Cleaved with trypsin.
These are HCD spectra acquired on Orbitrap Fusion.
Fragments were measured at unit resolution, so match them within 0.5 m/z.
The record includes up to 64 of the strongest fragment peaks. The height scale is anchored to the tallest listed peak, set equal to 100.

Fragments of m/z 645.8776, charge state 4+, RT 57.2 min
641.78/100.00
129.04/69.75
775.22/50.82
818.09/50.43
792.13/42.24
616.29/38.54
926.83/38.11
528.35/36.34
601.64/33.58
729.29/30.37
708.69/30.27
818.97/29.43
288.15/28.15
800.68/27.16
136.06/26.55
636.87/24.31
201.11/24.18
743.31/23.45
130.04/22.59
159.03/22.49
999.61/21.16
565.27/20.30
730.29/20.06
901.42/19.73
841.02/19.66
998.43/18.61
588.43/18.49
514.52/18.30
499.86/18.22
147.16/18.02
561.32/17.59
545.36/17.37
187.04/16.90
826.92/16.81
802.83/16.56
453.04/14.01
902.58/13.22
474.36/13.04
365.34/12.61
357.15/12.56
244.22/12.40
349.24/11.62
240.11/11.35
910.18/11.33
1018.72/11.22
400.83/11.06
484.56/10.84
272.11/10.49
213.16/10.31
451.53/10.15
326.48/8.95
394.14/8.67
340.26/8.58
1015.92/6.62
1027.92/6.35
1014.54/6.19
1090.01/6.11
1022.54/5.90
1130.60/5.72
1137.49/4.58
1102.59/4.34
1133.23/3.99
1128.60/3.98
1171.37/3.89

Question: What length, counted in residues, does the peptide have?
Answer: 23 amino acid residues.

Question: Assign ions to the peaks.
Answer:
* 288.15 = y2
* 545.36 = y4
* 616.29 = y5
* 729.29 = y6
* 365.34 = y6++
* 400.83 = y7++
* 901.42 = y8
* 1014.54 = y9
* 743.31 = y14++
* 792.13 = y15++
* 528.35 = y15+++
* 775.22 = y21+++
* 818.09 = y22+++
* 357.15 = b3
* 998.43 = b8
* 499.86 = b8++
* 484.56 = b13+++
* 926.83 = b17++
* 1018.72 = b19++
* 802.83 = b22+++
* 240.11 = b2-H2O
* 451.53 = b12+++ or y8++
* 902.58 = y8 13C

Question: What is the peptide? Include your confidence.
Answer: KEVFRPLKPAGEVDLTALAKELR
Assignment confidence: high, 99%

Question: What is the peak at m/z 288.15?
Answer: m/z 288.15 is identified as y2, representing the last 2 residues (LR), charge 1+.